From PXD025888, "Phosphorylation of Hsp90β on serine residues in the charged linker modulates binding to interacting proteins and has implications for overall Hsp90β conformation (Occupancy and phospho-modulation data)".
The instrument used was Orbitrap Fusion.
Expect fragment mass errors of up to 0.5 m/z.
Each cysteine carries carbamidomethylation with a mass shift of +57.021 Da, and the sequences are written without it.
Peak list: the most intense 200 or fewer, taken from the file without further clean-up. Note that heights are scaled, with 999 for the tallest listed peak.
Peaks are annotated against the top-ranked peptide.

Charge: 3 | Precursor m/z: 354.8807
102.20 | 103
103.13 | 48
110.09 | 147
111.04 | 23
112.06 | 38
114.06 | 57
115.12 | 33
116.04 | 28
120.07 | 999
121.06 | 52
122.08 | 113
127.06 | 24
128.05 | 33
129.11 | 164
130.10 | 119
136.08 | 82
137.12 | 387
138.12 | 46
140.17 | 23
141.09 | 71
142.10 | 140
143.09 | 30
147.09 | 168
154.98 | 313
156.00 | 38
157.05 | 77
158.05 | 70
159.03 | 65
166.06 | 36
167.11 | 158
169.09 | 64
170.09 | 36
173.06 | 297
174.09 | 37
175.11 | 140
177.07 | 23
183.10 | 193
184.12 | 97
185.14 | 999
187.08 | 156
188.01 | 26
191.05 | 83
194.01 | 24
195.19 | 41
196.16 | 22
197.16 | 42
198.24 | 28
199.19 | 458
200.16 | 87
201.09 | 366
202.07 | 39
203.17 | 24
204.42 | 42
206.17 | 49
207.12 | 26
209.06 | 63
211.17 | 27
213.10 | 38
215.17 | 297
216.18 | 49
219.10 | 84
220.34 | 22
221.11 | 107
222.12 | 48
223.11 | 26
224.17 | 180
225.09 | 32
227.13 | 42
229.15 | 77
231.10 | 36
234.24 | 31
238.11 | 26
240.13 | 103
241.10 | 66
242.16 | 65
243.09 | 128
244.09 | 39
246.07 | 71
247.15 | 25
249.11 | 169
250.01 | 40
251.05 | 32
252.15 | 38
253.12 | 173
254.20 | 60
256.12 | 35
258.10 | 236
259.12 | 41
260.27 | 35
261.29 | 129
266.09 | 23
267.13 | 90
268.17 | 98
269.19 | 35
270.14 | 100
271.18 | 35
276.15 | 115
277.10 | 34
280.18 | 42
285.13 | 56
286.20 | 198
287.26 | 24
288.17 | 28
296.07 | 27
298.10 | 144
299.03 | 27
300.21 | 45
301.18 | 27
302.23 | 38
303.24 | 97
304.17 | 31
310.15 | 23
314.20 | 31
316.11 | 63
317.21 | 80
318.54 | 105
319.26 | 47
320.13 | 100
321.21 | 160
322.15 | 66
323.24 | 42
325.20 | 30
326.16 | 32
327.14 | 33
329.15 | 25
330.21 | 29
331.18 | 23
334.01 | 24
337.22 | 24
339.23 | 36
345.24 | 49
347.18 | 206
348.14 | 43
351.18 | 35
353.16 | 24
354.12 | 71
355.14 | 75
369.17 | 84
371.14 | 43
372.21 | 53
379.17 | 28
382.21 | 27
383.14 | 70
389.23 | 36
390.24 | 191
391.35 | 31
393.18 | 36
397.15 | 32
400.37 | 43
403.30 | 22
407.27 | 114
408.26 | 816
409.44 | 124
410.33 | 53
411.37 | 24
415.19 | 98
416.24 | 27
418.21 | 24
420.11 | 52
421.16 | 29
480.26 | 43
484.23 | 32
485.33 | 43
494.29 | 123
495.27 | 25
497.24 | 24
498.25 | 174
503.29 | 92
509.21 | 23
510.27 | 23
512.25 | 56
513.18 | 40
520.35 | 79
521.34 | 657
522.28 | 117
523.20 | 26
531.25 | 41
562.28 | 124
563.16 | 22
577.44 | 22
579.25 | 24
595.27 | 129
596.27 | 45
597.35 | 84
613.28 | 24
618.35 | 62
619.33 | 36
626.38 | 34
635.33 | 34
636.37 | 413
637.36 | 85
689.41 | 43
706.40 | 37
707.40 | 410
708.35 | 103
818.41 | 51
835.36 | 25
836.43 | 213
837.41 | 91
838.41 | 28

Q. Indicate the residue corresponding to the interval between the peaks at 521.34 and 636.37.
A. The spacing of 115.03 matches aspartate (D), whose residue mass is 115.03.

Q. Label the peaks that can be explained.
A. 185.14 (y1), 321.21 (y2), 408.26 (y3), 521.34 (y4), 261.29 (y4++), 636.37 (y5), 707.40 (y6), 836.43 (y7), 227.13 (b2), 167.11 (y1-H2O), 303.24 (y2-H2O), 390.24 (y3-H2O), 199.19 (a2), 391.35 (y3-H2O 13C), 409.44 (y3 13C), 522.28 (y4 13C), 708.35 (y6 13C), 837.41 (y7 13C)

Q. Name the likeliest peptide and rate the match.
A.
  LIEADISK[+8.0142]R[+10.0083] (99%)

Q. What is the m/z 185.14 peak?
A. m/z 185.14 corresponds to y1, i.e. the last residue (R), charge 1+.

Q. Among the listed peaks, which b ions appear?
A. b2.

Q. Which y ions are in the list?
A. y1, y2, y3, y4, y5, y6 and y7.

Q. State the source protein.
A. CDK5 regulatory subunit-associated protein 3 (CDK5RAP3, Q96JB5), residues 485 to 493.